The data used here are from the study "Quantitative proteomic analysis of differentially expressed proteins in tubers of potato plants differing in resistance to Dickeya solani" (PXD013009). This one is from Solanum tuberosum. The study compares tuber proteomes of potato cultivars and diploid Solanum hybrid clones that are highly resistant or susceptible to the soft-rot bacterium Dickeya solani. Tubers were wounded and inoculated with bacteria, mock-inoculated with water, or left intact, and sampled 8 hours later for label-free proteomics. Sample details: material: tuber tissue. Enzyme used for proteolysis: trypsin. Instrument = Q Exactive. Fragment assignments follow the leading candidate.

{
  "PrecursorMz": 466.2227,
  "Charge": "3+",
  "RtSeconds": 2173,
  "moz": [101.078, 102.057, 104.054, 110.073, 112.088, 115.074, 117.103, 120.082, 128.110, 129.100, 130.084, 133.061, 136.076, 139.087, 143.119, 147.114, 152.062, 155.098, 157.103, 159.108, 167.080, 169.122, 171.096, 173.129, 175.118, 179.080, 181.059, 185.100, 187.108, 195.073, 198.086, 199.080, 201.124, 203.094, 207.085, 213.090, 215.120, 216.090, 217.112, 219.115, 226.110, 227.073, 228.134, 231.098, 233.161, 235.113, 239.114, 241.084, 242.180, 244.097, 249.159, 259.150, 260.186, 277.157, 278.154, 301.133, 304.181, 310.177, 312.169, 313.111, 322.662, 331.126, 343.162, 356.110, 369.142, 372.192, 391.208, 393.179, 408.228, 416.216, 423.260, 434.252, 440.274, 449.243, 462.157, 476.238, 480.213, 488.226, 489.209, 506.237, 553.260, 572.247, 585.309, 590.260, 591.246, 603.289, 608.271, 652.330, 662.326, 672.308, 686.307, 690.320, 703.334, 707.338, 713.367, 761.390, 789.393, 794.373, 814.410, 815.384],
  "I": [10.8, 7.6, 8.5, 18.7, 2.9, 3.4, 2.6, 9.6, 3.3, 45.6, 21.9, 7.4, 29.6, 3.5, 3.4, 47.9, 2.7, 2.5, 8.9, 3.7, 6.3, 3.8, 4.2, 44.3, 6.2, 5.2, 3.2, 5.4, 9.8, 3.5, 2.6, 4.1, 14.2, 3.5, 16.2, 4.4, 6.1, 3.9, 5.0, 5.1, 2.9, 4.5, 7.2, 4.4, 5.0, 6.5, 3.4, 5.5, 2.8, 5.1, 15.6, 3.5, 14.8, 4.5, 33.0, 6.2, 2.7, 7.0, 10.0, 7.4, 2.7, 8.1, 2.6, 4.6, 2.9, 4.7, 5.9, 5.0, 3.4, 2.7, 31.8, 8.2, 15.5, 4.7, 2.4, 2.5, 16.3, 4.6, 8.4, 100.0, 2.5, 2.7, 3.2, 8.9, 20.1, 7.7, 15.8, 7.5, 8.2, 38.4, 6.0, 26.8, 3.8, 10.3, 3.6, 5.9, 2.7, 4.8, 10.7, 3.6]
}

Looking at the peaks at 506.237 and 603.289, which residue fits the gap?
A residue mass of 97.053, that of proline (P), matches the observed gap of 97.052.

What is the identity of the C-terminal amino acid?
It is lysine (K).

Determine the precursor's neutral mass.
1395.646 Da = 3 × (m/z − 1.00728).

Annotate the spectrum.
mz,ion
147.11,y1
278.15,y2
393.18,y3
480.21,y4
608.27,y5
707.34,y6
794.37,y7
304.18,b2
391.21,b3
506.24,b4
603.29,b5
690.32,b6
789.39,b7
130.08,y1-NH3
590.26,y5-H2O
591.25,y5-NH3
488.23,b4-H2O
489.21,b4-NH3
672.31,b6-H2O
662.33,a6
761.39,a7
187.11,int(SV)
228.13,int(VQ)
331.13,int(QSD)
104.05,imm. M
112.09,imm. R-NH3
120.08,imm. F

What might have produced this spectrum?
RFSDPSVQSDMK
Probability correct: 0.99

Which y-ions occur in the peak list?
y1, y2, y3, y4, y5, y6 and y7.